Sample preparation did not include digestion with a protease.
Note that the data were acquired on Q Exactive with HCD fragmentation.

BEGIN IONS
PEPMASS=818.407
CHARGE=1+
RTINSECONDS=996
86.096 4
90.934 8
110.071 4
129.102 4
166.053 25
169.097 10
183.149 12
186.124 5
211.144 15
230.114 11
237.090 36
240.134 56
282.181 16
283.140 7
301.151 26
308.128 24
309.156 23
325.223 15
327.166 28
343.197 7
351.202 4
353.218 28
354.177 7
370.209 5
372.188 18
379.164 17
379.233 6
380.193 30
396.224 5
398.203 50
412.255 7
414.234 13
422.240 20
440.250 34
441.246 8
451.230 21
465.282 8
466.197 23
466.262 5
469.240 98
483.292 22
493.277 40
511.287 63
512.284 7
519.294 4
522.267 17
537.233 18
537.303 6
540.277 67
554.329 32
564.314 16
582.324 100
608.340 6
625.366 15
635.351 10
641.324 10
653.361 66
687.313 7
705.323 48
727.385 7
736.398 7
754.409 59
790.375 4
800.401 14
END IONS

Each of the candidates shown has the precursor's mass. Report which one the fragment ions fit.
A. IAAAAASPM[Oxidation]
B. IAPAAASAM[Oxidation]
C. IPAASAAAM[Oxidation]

C, that is, IPAASAAAM[Oxidation].

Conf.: 99%
Annotation: b7 582.324, int. PAASAA 469.240, b8 653.361, b6 511.287, parent-CH4SO 754.409, int. PAA 240.134, int. PAASA 398.203, y8 705.323, b6-H2O 493.277, y2 237.090, b5 440.250, a7 554.329, int. PAAS 327.166, b4 353.218, int. AASA 301.151, y1 166.053, y3 308.128, y5 466.197, a6 483.292, b5-H2O 422.240, y6 537.233, y4 379.164, b7-H2O 564.314, b3 282.181, a8 625.366, a4 325.223, b2 211.144, parent-H2O 800.401, a2 183.149, int. AAS 230.114, b8-H2O 635.351, int. PA 169.097, y8-CH4SO 641.324, a5 412.255, y8-H2O 687.313, imm(L/I) 86.096